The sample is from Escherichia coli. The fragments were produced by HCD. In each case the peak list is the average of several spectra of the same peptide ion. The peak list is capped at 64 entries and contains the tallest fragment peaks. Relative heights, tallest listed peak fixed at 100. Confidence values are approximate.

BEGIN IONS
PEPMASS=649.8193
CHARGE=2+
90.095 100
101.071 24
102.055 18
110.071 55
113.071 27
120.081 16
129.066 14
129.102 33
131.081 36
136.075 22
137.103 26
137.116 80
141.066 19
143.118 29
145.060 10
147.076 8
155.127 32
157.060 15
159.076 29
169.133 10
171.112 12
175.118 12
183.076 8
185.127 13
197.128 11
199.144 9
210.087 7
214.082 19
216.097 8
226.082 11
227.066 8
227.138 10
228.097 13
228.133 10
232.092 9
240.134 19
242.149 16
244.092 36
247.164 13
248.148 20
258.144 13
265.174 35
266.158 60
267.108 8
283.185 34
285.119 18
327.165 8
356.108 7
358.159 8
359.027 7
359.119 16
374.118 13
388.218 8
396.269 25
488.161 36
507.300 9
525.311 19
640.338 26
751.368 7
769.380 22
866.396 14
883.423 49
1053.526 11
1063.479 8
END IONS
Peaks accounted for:
mz,ion
101.071,immonium Q
102.055,immonium E
131.081,a2
137.116,y1-H2O
141.066,b2-H2O
155.127,y1
159.076,b2
214.082,SSG-H2O internal
228.097,b3-H2O
232.092,SSG internal
240.134,SGL-H2O internal
258.144,SGL internal
265.174,y2-H2O
266.158,y2-NH3
283.185,y2
285.119,b4-H2O
356.108,EDE-H2O internal
358.159,DEI internal
359.119,NED internal
374.118,EDE internal
396.269,y3
488.161,NEDE internal
507.300,y4-H2O
525.311,y4
640.338,y5
751.368,y6-H2O
769.380,y6
866.396,y7-NH3
883.423,y7
1053.526,y9
Proposed peptides:
- ASSGLNEDEIQK[+8.0142], high
Modified residues: a heavy SILAC label on K12 | Share of listed intensity explained: 54% | Cleavages seen: 9 of 11 | Residues the ladder does not order: A1-S2, G4-L5